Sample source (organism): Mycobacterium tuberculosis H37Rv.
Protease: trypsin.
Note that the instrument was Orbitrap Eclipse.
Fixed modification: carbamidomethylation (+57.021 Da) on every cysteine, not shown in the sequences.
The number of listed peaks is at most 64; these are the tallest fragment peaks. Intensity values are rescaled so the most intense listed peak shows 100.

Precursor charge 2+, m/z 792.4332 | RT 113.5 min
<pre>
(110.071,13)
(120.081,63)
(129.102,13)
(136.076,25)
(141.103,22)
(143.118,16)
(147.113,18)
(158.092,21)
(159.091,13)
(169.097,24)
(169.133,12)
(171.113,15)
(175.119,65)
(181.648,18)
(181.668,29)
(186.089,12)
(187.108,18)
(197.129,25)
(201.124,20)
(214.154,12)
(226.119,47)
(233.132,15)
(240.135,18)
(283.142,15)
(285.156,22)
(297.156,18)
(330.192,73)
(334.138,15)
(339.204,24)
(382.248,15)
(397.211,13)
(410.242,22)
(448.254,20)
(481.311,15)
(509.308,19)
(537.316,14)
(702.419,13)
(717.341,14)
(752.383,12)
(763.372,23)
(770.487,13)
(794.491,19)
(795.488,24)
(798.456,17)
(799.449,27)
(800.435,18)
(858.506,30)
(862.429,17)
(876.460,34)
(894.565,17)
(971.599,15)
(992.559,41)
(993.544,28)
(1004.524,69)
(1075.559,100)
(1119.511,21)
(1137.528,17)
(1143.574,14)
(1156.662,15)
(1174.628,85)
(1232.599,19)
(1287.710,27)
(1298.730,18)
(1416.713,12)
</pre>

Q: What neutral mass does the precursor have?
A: Computed: 1582.852 Da. Method: (m/z − 1.00728) × 2.

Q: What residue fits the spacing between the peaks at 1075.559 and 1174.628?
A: Peak-to-peak difference 99.069; matches valine (V), residue mass 99.068.

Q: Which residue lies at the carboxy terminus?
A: Arginine (R).

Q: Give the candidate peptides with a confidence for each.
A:
1) APQIVAGALVAEASMR | secure

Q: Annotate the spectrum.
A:
y1 +R 175.12
y7 763.37
y8 +L 876.46
y10 +GA 1004.52
y11 +A 1075.56
y12 +V 1174.63
y13 +I 1287.71
b2 +AP 169.10
b3 +Q 297.16
b4 +I 410.24
b5 +V 509.31
y1-NH3 158.09
a2 141.10
a4 382.25
a5 481.31
internal-PQI 339.20